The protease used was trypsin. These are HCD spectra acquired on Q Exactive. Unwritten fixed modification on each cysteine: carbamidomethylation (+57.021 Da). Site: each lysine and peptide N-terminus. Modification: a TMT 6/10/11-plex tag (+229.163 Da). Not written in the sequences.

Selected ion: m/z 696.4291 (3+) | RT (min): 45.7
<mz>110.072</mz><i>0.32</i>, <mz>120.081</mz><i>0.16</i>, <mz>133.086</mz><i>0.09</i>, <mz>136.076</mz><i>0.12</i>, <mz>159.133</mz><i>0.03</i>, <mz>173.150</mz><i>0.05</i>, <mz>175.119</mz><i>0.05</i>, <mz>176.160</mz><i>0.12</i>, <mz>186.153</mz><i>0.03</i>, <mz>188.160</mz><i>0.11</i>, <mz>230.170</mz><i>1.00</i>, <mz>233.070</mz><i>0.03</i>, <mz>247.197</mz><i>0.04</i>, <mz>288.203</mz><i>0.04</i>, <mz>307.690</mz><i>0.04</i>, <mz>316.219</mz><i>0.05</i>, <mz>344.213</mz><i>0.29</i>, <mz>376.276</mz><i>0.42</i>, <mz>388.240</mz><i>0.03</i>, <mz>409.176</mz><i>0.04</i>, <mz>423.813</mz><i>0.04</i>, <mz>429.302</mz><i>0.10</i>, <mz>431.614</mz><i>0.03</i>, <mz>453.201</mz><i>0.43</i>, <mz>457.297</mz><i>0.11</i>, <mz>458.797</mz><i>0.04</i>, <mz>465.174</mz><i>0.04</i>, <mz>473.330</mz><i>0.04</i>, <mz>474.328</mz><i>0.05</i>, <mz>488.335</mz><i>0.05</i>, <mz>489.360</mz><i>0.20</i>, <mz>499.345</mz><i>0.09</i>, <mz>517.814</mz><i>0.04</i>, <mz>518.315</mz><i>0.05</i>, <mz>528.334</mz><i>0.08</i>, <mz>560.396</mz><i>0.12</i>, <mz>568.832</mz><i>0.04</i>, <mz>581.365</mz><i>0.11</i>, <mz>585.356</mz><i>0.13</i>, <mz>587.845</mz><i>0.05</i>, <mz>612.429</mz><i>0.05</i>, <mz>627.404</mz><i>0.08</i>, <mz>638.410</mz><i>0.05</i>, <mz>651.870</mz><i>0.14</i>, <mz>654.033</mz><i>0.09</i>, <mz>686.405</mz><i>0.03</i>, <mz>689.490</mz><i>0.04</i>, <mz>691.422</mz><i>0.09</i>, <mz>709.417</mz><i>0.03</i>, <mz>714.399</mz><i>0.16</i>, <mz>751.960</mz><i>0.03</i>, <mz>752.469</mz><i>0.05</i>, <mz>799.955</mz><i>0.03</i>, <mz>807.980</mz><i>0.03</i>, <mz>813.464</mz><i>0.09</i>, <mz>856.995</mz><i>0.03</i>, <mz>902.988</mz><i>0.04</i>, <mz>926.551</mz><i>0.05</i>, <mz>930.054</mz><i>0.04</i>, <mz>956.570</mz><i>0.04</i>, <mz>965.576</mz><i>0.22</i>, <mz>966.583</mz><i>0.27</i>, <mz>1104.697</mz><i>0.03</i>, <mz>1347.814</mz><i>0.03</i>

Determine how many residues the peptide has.
Length: 12 residues.

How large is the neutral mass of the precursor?
2086.265 Da, the result of (m/z minus 1.00728) times 3.

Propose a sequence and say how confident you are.
NLQEVLGEEKLK
Chance of being right: 0.99
Other possibilities: none in contention

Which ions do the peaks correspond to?
y1 (376.276), y2 (489.360), y3(2+) (423.813), y4(2+) (488.335), y5 (1104.697), y6(2+) (581.365), y9(2+) (751.960), b1 (344.213), b2 (457.297), b3 (585.356), b4 (714.399), b5 (813.464), b6 (926.551), b10(2+) (799.955), a1 (316.219), a2 (429.302), a4 (686.405), intact tag (230.170)

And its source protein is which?
Tyrosine--tRNA ligase, cytoplasmic (Yars1, Q91WQ3), residues 17 to 28.